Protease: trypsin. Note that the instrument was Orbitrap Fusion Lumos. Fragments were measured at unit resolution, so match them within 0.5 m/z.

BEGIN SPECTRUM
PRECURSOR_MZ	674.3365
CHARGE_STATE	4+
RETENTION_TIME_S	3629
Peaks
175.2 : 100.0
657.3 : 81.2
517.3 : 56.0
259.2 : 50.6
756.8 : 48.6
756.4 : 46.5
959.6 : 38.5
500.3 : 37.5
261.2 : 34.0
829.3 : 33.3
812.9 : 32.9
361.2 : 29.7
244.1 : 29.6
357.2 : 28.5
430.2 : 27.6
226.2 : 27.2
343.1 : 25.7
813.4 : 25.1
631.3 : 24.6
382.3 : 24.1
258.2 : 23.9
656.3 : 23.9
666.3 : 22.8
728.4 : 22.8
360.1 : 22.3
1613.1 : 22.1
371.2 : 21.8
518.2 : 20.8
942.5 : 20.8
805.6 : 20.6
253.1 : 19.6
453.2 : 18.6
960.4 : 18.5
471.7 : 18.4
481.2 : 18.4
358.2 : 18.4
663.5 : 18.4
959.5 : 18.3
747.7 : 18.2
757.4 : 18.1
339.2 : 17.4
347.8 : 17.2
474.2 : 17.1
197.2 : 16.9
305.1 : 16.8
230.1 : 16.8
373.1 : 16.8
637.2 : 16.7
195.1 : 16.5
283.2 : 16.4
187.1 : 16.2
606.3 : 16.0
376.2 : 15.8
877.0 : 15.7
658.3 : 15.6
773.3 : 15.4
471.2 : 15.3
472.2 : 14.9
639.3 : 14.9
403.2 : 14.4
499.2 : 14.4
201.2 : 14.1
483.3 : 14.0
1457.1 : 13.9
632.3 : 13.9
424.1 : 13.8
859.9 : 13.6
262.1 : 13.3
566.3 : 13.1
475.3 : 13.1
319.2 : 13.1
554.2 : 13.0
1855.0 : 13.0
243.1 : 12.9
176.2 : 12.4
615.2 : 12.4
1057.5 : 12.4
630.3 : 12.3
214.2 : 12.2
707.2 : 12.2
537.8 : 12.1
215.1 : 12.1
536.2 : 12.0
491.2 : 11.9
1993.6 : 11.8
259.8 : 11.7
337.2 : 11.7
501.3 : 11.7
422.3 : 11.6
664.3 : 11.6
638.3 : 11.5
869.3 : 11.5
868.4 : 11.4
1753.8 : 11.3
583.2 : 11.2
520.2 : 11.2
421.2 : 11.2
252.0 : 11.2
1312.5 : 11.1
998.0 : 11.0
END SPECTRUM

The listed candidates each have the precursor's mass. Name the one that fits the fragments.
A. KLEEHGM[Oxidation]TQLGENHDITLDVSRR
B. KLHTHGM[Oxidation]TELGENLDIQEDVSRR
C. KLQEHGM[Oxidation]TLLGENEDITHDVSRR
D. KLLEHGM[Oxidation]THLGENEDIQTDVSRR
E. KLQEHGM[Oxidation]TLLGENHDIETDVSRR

A = KLEEHGM[Oxidation]TQLGENHDITLDVSRR. Matched ions (b and y): 26 for A, 8 for B, 11 for C, 7 for D and 11 for E.

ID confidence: very strong
Peak labels:
y1: 175.2
a2: 214.2
y4^2: 259.2
b5^2: 319.2
b6^2: 347.8
b3: 371.2
b7^2: 421.2
b8^2: 471.7
b4-NH3: 483.3
b4: 500.3
b4 iso1: 501.3
y4: 517.3
y4 iso1: 518.2
y9^2: 537.8
y10^2: 606.3
b5: 637.2
y11^2: 663.5
y12^2 or y6-NH3: 728.4
y13^2: 756.8
y14^2: 812.9
y15^2: 877.0
b8: 942.5
y8: 959.6
y9-NH3: 1057.5